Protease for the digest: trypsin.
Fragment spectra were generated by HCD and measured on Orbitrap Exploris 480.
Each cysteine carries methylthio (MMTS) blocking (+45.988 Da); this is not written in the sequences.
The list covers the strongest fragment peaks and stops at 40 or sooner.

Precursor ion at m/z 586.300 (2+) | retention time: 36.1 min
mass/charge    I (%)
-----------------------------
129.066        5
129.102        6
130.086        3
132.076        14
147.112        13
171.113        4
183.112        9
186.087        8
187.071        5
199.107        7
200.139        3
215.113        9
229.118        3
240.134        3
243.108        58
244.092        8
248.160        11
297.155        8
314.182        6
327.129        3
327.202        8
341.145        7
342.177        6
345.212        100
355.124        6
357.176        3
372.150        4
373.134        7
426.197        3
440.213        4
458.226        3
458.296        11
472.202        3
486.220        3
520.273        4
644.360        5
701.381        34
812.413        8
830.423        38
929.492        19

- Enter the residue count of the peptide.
  Residues: 12.

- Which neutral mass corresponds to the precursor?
  Mass (neutral) 1170.585 Da, computed as (m/z − 1.00728) × 2.

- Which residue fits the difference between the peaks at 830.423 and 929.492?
  That is a gap of 99.069, so it matches valine (V) (residue mass 99.068).

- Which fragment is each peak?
  y3 = 345.21 | b3 = 243.11 | y8 = 830.42 | y7 = 701.38 | y9 = 929.49 | y1 = 147.11 | y4 = 458.30 | y2 = 248.16 | a3 = 215.11 | y8-18 = 812.41 | int GQ = 186.09 | int EGG = 244.09 | y3-18 = 327.20 | int EGGE = 373.13 | int PT = 199.11 | a4 = 314.18 | b4 = 342.18 | y1-18 = 129.10 | int EG = 187.07 | y6 = 644.36 | int PT-28 = 171.11 | y10-18^2 = 520.27 | y1-17 = 130.09 | int QVE = 357.18 | int VE = 229.12

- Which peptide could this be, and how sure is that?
  GGQVEGGEIPTK (0.99)

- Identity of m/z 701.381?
  Peak at m/z 701.381, assigned y7: the last 7 residues (GGEIPTK), charge 1+.

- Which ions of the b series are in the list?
  b3 and b4.

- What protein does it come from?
  RRM domain-containing protein (AXG93_412s1230, A0A176VMV3), residues 1029 to 1040 (shared; other genes: 1).

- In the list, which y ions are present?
  y1, y2, y3, y4, y6, y7, y8 and y9.